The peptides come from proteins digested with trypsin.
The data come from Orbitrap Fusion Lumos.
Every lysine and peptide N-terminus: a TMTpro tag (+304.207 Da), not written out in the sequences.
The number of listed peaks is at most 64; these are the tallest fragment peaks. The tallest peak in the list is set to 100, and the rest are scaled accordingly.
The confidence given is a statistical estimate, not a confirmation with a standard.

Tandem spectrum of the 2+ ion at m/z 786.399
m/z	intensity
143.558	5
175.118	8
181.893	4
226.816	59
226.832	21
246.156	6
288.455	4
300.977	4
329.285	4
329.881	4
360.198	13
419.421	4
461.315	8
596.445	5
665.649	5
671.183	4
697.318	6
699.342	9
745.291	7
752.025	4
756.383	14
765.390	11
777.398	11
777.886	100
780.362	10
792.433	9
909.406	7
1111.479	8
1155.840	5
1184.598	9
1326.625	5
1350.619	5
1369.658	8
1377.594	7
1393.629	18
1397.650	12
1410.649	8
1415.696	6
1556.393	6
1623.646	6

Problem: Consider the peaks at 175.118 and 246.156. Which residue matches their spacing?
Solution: The gap is 71.038, which matches alanine (A), residue mass 71.037.

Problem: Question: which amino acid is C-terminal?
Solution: Arginine (R)

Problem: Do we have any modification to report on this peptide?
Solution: Modifications to report: none.

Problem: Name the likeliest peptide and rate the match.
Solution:
1. RAMEYGAENAR | 99%

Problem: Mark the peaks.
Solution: 175.118 y1; 246.156 y2; 360.198 y3; 461.315 b1; 699.342 b10++; 777.398 parent-H2O++; 777.886 parent-NH3++; 780.362 y7; 792.433 b4; 909.406 y8; 1111.479 y10

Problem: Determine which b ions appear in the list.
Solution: b1, b4 and b10.

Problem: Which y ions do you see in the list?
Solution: y1, y2, y3, y7, y8 and y10.

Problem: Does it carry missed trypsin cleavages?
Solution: Yes, 1; the enzyme did not cut after R1.

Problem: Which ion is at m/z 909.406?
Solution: m/z 909.406, ion y8, the last 8 residues (EYGAENAR), charge 1+.